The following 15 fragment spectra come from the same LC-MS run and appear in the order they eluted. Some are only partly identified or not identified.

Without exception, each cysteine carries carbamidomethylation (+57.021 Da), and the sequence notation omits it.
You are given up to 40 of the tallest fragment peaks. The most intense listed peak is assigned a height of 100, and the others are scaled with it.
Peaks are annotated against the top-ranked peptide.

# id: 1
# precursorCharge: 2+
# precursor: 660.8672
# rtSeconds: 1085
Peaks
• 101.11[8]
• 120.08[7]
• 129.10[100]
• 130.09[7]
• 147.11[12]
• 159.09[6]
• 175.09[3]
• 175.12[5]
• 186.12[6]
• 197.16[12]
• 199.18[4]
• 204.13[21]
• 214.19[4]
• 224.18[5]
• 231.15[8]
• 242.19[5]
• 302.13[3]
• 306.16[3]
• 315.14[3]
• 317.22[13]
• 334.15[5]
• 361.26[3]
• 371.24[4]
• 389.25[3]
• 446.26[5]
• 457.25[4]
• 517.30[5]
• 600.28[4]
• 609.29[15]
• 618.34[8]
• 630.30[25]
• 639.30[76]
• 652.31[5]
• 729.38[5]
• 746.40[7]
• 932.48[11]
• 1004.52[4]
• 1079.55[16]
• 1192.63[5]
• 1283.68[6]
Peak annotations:
147.11 y(1)+ +K
204.13 y(2)+ +G
317.22 y(3)+ +L
446.26 y(4)+ +E
517.30 y(5)+ +A
618.34 y(6)+ +T
746.40 y(7)+ +Q
932.48 y(8)+ +W
1079.55 y(9)+ +F
1192.63 y(10)+ +I
242.19 b(2)+ +KI
389.25 b(3)+ +F
1004.52 b(8)+
129.10 y(1)-H2O+
130.09 y(1)-NH3+
186.12 y(2)-H2O+
729.38 y(7)-NH3+
224.18 b(2)-H2O+
371.24 b(3)-H2O+
101.11 a(1)+
214.19 a(2)+
361.26 a(3)+
302.13 TAE internal
120.08 immonium F
159.09 immonium W
Possible sequences:
- KIFWQTAELGK (confidence 99%)
Elemental formula: C63H97N15O16
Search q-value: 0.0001
Observed mass: 1319.720 Da

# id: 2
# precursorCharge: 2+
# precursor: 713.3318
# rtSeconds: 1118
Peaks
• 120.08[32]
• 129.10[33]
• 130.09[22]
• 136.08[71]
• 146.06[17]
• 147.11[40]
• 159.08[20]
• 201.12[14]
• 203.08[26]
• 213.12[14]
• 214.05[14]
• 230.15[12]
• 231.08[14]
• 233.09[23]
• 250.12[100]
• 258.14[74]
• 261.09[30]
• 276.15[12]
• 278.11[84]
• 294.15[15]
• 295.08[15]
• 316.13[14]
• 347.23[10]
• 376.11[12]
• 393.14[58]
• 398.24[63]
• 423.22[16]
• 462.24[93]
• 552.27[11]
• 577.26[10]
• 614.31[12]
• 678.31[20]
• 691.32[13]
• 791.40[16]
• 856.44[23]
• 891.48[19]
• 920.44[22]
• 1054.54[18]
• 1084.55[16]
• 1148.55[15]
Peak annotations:
147.11 y(1)+ +K
294.15 y(2)+ +M(+15.99)
462.24 y(4)+ +PA
577.26 y(5)+ +D
678.31 y(6)+ +T
791.40 y(7)+ +I
920.44 y(8)+ +E
1148.55 y(10)+ +DI
278.11 b(2)+ +NY
393.14 b(3)+ +D
129.10 y(1)-H2O+
130.09 y(1)-NH3+
230.15 y(2)-CH4SO+
398.24 y(4)-CH4SO+
614.31 y(6)-CH4SO+
856.44 y(8)-CH4SO+
1084.55 y(10)-CH4SO+
261.09 b(2)-NH3+
376.11 b(3)-NH3+
250.12 a(2)+
316.13 PAM(+15.99) internal
136.08 immonium Y
Possible sequences:
- NYDIEITDPAM(+15.99)K (confidence 99%)
Elemental formula: C61H96N14O23S
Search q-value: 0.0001
Observed mass: 1424.649 Da

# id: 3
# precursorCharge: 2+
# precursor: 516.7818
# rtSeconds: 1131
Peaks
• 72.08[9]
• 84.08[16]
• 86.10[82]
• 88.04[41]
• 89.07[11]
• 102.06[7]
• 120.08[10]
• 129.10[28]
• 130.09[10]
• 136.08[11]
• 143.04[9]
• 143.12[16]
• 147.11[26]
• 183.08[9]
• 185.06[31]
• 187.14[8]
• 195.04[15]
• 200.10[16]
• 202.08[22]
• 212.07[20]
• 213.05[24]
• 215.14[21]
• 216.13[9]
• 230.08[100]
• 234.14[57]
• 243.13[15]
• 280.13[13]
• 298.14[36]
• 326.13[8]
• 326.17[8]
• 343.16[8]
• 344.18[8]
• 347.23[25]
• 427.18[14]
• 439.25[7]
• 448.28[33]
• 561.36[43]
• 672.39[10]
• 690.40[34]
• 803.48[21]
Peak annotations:
147.11 y(1)+ +K
234.14 y(2)+ +S
347.23 y(3)+ +L
448.28 y(4)+ +T
561.36 y(5)+ +I
690.40 y(6)+ +E
803.48 y(7)+ +L
230.08 b(2)+ +DN
343.16 b(3)+ +L
129.10 y(1)-H2O+
130.09 y(1)-NH3+
216.13 y(2)-H2O+
672.39 y(6)-H2O+
212.07 b(2)-H2O+
213.05 b(2)-NH3+
326.13 b(3)-NH3+
88.04 a(1)+
202.08 a(2)+
187.14 IT-CO internal
215.14 IT internal
243.13 LE internal
326.17 EIT-H2O internal
344.18 EIT internal
84.08 immonium K-NH3
86.10 immonium L/I
102.06 immonium E
Possible sequences:
- DNLEITLSK (confidence 99%)
Elemental formula: C44H77N11O17
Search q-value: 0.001
Observed mass: 1031.549 Da

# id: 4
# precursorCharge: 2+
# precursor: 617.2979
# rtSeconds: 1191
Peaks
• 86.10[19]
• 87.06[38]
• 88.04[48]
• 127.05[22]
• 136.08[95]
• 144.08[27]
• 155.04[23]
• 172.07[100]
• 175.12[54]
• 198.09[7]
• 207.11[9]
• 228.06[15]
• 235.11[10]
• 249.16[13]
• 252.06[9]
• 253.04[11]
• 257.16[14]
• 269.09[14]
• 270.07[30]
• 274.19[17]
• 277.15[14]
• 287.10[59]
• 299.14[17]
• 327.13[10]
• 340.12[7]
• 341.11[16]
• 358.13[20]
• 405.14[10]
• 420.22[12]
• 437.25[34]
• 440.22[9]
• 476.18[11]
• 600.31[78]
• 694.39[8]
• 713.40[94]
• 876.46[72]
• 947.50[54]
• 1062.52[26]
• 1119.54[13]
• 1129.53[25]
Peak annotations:
175.12 y(1)+ +R
274.19 y(2)+ +V
437.25 y(3)+ +Y
600.31 y(4)+ +Y
713.40 y(5)+ +L
876.46 y(6)+ +Y
947.50 y(7)+ +A
1062.52 y(8)+ +D
1119.54 y(9)+ +G
172.07 b(2)+ +NG
287.10 b(3)+ +D
358.13 b(4)+ +A
257.16 y(2)-NH3+
420.22 y(3)-NH3+
155.04 b(2)-NH3+
269.09 b(3)-H2O+
270.07 b(3)-NH3+
340.12 b(4)-H2O+
341.11 b(4)-NH3+
87.06 a(1)+
144.08 a(2)+
207.11 AY-CO internal
235.11 AY internal
249.16 YL-CO internal
277.15 YL internal
299.14 YY-CO internal
327.13 YY internal
440.22 YLY internal
86.10 immonium L/I
88.04 immonium D
136.08 immonium Y
Possible sequences:
- NGDAYLYYVR (confidence 99%)
Elemental formula: C57H80N14O17
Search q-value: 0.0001
Observed mass: 1232.581 Da

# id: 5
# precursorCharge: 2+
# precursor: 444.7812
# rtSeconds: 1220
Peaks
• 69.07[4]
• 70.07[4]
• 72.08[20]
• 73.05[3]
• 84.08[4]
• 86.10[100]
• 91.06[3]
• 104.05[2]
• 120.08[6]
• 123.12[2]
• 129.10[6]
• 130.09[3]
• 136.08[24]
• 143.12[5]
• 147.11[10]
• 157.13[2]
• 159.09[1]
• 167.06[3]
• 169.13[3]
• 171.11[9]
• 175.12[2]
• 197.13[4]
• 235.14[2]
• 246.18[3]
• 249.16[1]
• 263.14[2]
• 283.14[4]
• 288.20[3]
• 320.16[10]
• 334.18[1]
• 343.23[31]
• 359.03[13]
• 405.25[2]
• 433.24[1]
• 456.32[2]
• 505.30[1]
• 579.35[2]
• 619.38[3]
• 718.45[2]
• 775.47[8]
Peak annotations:
147.11 y(1)+ +K
246.18 y(2)+ +V
343.23 y(3)+ +P
456.32 y(4)+ +I
619.38 y(5)+ +Y
718.45 y(6)+ +V
775.47 y(7)+ +G
171.11 b(2)+ +IG
433.24 b(4)+ +VY
129.10 y(1)-H2O+
130.09 y(1)-NH3+
143.12 a(2)+
405.25 a(4)+
169.13 PV-CO internal
197.13 PV internal
235.14 VY-CO internal
263.14 VY internal
320.16 GVY internal
70.07 immonium P
72.08 immonium V
84.08 immonium K-NH3
86.10 immonium L/I
136.08 immonium Y
Possible sequences:
- IGVYIPVK (confidence 99%)
Elemental formula: C44H73N9O10
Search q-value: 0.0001
Observed mass: 887.548 Da

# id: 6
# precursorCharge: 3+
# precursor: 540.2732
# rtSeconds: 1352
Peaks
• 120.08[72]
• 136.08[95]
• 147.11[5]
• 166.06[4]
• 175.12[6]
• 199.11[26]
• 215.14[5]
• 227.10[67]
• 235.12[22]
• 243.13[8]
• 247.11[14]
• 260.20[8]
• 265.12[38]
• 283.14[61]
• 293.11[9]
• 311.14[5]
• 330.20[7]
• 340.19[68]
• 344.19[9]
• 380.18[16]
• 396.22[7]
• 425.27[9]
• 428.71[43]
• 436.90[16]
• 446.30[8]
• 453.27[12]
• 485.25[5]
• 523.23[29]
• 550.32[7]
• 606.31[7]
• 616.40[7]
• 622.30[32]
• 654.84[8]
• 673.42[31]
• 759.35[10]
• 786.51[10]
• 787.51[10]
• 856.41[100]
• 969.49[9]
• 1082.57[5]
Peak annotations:
175.12 y(1)+ +R
523.23 y(4)+ +STC
622.30 y(5)+ +V
759.35 y(6)+ +H
380.18 y(6)++
856.41 y(7)+ +P
428.71 y(7)++
969.49 y(8)+ +L
485.25 y(8)++
1082.57 y(9)+ +L
606.31 y(10)++ +E
654.84 y(11)++ +P
436.90 y(11)+++
311.14 b(2)+ +FY
283.14 a(2)+
199.11 PE-CO internal
215.14 EL-CO internal
227.10 PE internal
235.12 PH internal
243.13 EL internal
340.19 PEL internal
453.27 PELL internal
550.32 PELLP internal
120.08 immonium F
136.08 immonium Y
Possible sequences:
- FYPELLPHVSTCR (confidence 99%)
Elemental formula: C74H111N19O20S
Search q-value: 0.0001
Observed mass: 1617.798 Da
Probably mixed in: EYLGGISVIK (2+, m/z 539.81): y(1)+ 147.11, y(2)+ 260.20, b(2)+ 293.11, y(4)+ 446.30, y(6)+ 616.40, y(7)+ 673.42, y(8)+ 786.51

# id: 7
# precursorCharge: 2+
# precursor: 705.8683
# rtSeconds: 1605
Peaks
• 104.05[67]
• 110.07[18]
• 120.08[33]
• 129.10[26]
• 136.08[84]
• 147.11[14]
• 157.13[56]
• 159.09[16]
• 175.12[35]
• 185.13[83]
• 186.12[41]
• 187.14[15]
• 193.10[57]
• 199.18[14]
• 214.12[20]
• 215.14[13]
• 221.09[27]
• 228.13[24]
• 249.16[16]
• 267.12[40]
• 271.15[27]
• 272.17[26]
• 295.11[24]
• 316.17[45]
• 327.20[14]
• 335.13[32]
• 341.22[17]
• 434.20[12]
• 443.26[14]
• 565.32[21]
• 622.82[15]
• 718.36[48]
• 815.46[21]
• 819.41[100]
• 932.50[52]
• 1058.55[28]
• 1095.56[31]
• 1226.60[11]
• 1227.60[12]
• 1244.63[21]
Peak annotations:
175.12 y(1)+ +R
718.36 y(6)+
819.41 y(7)+ +T
932.50 y(8)+ +I
1095.56 y(9)+ +Y
1226.60 y(10)+ +M
185.13 b(2)+ +AL
316.17 b(3)+ +M
157.13 a(2)+
187.14 IT-CO internal
215.14 IT internal
228.13 NI internal
267.12 MY-CO internal
295.11 MY internal
104.05 immonium M
136.08 immonium Y
1227.60 y(10)+ iso1
Possible sequences:
- ALMYITGMQNIR (confidence 99%)
Elemental formula: C61H103N17O17S2
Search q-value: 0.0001
Observed mass: 1409.722 Da

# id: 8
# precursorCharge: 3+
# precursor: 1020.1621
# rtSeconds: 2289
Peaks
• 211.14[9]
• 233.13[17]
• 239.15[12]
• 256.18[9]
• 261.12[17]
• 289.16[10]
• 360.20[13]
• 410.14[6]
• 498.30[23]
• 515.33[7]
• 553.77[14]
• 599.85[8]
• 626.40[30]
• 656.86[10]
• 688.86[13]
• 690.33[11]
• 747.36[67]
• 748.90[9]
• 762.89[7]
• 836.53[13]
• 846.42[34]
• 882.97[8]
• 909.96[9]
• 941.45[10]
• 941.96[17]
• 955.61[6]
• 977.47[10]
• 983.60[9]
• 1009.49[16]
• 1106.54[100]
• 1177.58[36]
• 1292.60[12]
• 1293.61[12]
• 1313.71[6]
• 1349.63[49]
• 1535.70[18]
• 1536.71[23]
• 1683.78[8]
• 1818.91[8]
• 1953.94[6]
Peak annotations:
289.16 y(3)+ +GGR
360.20 y(4)+ +A
690.33 y(7)+ +GCI
747.36 y(8)+ +G
846.42 y(9)+ +V
1009.49 y(10)+ +Y
1106.54 y(11)+ +P
553.77 y(11)++
1177.58 y(12)+ +A
1292.60 y(13)+ +D
1349.63 y(14)+ +G
1535.70 y(15)+ +W
256.18 b(2)+ +VR
498.30 b(4)+ +LE
626.40 b(5)+ +K
836.53 b(7)+ +PL
983.60 b(8)+ +F
688.86 b(11)++ +MM(+15.99)D
941.45 b(15)++
1293.61 b(22)++
239.15 b(2)-NH3+
955.61 a(8)+
211.14 PL internal
233.13 PY-CO internal
261.12 PY internal
410.14 M(+15.99)DF internal
941.96 b(15)++ iso1
1536.71 y(15)+ iso1
Possible sequences:
- VRLEKPLFMM(+15.99)DFWGDAPYVGGCIAGGR (confidence 60%)
- VRLEKPLFM(+15.99)MDFWGDAPYVGGCIAGGR (confidence 35%)
Observed mass: 3057.464 Da

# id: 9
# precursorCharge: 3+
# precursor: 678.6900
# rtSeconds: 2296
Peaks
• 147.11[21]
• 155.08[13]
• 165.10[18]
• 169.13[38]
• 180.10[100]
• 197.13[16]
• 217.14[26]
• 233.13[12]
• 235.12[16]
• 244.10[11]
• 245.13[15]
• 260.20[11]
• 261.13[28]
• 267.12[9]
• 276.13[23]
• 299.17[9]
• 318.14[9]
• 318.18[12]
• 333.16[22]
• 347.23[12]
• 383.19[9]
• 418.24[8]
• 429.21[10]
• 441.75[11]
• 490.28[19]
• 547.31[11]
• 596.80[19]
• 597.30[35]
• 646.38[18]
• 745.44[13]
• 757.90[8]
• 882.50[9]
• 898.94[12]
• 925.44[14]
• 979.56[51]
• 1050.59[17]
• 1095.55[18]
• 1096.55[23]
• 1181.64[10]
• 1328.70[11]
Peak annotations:
147.11 y(1)+ +K
260.20 y(2)+ +L
347.23 y(3)+ +S
547.31 y(5)+ +AE
646.38 y(6)+ +V
745.44 y(7)+ +V
882.50 y(8)+ +H
441.75 y(8)++
979.56 y(9)+ +P
490.28 y(9)++
1050.59 y(10)+ +A
1181.64 y(11)+ +M
1328.70 y(12)+ +F
261.13 b(2)+ +LM(+15.99)
197.13 b(2)-CH4SO+
299.17 QGL internal
318.18 GLF internal
333.16 FQG internal
Possible sequences:
- LM(+15.99)FQGLFMAPHVVAESLK (confidence 98%)
Elemental formula: C94H148N22O24S2
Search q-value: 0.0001
Observed mass: 2033.048 Da

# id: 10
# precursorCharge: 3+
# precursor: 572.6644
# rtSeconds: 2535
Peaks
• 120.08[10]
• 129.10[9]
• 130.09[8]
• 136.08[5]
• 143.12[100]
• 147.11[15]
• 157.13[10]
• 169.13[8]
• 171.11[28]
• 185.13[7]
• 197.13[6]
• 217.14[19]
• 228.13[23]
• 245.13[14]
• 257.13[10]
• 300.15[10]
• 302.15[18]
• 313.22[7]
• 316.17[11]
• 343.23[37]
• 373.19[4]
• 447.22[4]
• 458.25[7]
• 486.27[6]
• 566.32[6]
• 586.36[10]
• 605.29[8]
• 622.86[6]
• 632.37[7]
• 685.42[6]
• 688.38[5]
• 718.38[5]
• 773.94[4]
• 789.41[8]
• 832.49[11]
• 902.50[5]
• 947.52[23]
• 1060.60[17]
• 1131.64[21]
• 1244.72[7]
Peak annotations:
147.11 y(1)+ +K
343.23 y(3)+ +PV
586.36 y(5)+ +KD
685.42 y(6)+ +V
832.49 y(7)+ +F
947.52 y(8)+ +D
1060.60 y(9)+ +I
1131.64 y(10)+ +A
566.32 y(10)++
1244.72 y(11)+ +L
622.86 y(11)++
688.38 y(12)++ +M
171.11 b(2)+ +GI
228.13 b(3)+ +G
129.10 y(1)-H2O+
130.09 y(1)-NH3+
143.12 a(2)+
157.13 LA-CO internal
169.13 PV-CO internal
185.13 LA internal
197.13 PV internal
217.14 LM-CO internal
245.13 LM internal
300.15 AID internal
302.15 GLM internal
316.17 MLA internal
447.22 AIDF internal
120.08 immonium F
Possible sequences:
- GIGLMLAIDFVKDPVK (confidence 99%)
Elemental formula: C80H134N18O21S
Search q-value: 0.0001
Observed mass: 1714.971 Da

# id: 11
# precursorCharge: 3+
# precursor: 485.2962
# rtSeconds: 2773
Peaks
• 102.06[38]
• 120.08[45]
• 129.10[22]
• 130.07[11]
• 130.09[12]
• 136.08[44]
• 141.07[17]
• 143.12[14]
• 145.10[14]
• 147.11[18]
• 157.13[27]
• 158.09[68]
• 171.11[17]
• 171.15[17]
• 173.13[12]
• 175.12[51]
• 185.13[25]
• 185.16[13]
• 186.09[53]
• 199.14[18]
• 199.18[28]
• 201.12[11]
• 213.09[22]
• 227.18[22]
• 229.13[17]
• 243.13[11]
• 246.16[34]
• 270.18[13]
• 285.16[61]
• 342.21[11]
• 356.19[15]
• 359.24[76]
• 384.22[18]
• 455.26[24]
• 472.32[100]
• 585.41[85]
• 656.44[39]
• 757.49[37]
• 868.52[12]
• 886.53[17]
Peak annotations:
175.12 y(1)+ +R
246.16 y(2)+ +A
359.24 y(3)+ +L
472.32 y(4)+ +I
585.41 y(5)+ +L
656.44 y(6)+ +A
757.49 y(7)+ +T
886.53 y(8)+ +E
186.09 b(2)+ +NA
285.16 b(3)+ +V
384.22 b(4)+ +V
455.26 b(5)+ +A
229.13 y(2)-NH3+
342.21 y(3)-NH3+
868.52 y(8)-H2O+
158.09 a(2)+
143.12 AV-CO internal
157.13 AL-CO internal
171.11 AV internal
171.15 VV-CO internal
185.13 AL internal
199.14 VV internal
199.18 LI-CO internal
227.18 LI internal
243.13 LE internal
270.18 AVV internal
102.06 immonium E
Possible sequences:
- NAVVALETALILAR (confidence 99%)
Elemental formula: C65H116N18O19
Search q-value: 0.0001
Observed mass: 1452.867 Da

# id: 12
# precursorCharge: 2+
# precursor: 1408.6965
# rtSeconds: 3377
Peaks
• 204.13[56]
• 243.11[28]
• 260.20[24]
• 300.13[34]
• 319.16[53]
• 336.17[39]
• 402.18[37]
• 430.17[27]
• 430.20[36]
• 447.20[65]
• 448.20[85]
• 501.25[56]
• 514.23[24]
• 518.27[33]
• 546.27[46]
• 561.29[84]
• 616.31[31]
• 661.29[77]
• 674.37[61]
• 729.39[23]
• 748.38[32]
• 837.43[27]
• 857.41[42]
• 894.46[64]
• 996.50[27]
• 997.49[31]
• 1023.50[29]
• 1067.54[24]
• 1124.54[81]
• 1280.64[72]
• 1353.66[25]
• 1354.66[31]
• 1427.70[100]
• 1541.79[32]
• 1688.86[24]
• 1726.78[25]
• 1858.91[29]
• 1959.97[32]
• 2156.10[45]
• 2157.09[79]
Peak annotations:
204.13 y(2)+ +GK
319.16 y(3)+ +D
448.20 y(4)+ +E
561.29 y(5)+ +I
674.37 y(6)+ +L
837.43 y(7)+ +Y
894.46 y(8)+ +G
1023.50 y(9)+ +E
1124.54 y(10)+ +T
1280.64 y(12)+ +GV
1427.70 y(13)+ +F
1858.91 y(17)+
1959.97 y(18)+ +T
2156.10 y(20)+ +PV
447.20 b(5)+
546.27 b(6)+ +V
661.29 b(7)+ +D
857.41 b(9)+ +PV
430.20 y(4)-H2O+
518.27 a(6)+
243.11 GGQ internal
300.13 GGGQ internal
616.31 PVTGNF internal
2157.09 y(20)+ iso1
Possible sequences:
- FGGGQVDPVTGNFIFGVTEGYLIEDGK (confidence 99%)
Elemental formula: C129H190N30O41
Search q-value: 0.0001
Observed mass: 2815.378 Da

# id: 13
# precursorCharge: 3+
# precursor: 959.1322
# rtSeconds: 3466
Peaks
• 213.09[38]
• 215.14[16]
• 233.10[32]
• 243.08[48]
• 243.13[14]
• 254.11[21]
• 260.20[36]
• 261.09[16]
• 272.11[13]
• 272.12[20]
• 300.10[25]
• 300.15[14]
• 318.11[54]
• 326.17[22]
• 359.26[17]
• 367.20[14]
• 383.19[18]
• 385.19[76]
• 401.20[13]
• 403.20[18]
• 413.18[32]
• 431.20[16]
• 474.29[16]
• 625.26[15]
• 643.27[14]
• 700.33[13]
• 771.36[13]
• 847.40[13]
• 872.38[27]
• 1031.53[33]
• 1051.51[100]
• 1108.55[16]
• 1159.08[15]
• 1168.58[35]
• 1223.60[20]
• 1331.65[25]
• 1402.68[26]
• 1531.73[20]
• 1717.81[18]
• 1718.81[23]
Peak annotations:
260.20 y(2)+ +IK
359.26 y(3)+ +V
474.29 y(4)+ +D
847.40 y(7)+ +EED
1031.53 y(9)+ +AL
1168.58 y(10)+ +H
1331.65 y(11)+ +Y
1402.68 y(12)+ +A
1531.73 y(13)+ +E
1717.81 y(14)+ +W
1051.51 y(18)++
261.09 b(2)+ +EM
318.11 b(3)+ +G
431.20 b(4)+ +I
243.08 b(2)-H2O+
300.10 b(3)-H2O+
413.18 b(4)-H2O+
643.27 b(6)-H2O+
233.10 a(2)+
403.20 a(4)+
215.14 TL internal
243.13 IE internal
254.11 PSS-H2O internal
272.12 PSS internal
300.15 GIE internal
401.20 GIET internal
700.33 PSSLWE internal
1718.81 y(14)+ iso1
Possible sequences:
- EMGIETLPSSLWEAYHALEEDDVIK (confidence 99%)
Elemental formula: C128H195N29O44S
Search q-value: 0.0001
Observed mass: 2874.375 Da

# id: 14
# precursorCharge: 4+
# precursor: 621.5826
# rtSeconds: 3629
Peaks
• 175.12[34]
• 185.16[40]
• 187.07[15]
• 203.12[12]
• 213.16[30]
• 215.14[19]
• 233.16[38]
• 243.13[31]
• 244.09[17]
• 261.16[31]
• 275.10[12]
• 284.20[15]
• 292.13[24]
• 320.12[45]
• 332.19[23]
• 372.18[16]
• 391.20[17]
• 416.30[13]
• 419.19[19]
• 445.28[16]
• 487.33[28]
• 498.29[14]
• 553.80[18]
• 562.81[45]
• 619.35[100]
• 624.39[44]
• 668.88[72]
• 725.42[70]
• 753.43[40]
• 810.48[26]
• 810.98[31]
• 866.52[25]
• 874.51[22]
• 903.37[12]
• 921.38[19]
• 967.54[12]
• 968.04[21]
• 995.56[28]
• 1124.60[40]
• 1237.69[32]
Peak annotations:
175.12 y(1)+ +R
416.30 y(3)+ +LK
487.33 y(4)+ +A
624.39 y(5)+ +H
668.88 y(11)++
725.42 y(12)++ +L
810.48 y(14)++ +GI
874.51 y(16)++ +GA
967.54 y(18)++ +GE
320.12 b(3)+ +DGF
419.19 b(4)+ +V
921.38 b(10)+
903.37 b(10)-H2O+
292.13 a(3)+
391.20 a(4)+
244.09 GEG internal
284.20 GIL internal
372.18 LEE internal
810.98 y(14)++ iso1
968.04 y(18)++ iso1
Possible sequences:
- DGFVMGEGAGILILEELDHALKR (confidence 99%)
Elemental formula: C110H179N29O34S
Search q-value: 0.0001
Observed mass: 2482.301 Da

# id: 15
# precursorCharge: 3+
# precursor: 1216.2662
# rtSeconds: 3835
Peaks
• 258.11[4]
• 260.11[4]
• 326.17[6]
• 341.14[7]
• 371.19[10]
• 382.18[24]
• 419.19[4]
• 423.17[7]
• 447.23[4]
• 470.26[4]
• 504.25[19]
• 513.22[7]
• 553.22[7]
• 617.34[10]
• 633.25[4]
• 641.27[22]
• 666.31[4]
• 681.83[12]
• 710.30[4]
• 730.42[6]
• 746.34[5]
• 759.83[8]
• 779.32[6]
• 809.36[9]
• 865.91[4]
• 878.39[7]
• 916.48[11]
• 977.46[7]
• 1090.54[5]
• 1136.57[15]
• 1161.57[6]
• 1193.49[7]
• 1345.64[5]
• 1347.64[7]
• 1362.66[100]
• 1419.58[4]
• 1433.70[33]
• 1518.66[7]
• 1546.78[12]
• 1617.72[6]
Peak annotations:
447.23 y(4)+
504.25 y(5)+ +G
617.34 y(6)+ +I
730.42 y(7)+ +I
916.48 y(9)+ +GE
1136.57 y(11)+ +GY
1362.66 y(13)+ +PE
681.83 y(13)++
1433.70 y(14)+ +A
1546.78 y(15)+ +L
382.18 b(3)+ +AFY
513.22 b(4)+ +M
641.27 b(5)+ +Q
1193.49 b(10)+
1419.58 b(12)+ +PE
1518.66 b(13)+ +V
1617.72 b(14)+ +V
1345.64 y(13)-NH3+
258.11 AAD internal
260.11 MQ internal
326.17 PEV internal
341.14 QPD internal
371.19 LAAD internal
423.17 YMQ internal
553.22 PDPEN internal
633.25 PEGYGE internal
666.31 PENPEV internal
Possible sequences:
- AFYMQPDPENPEVVLAADLLAPEGYGEIIGGSQR (confidence 90%)
Elemental formula: C163H248N40O53S
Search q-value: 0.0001
Observed mass: 3645.777 Da

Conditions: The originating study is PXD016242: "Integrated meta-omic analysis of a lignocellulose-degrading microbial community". The sample: organism: SEM1b microbial consortium (Ruminiclostridium thermocellum, Coprothermobacter proteolyticus, Methanothermobacter thermautotrophicus and others); material: cells from culture; medium: spruce cellulose medium; time: 18 h. Proteins were cut into peptides with trypsin. The instrument was Q Exactive, and the fragmentation method was HCD.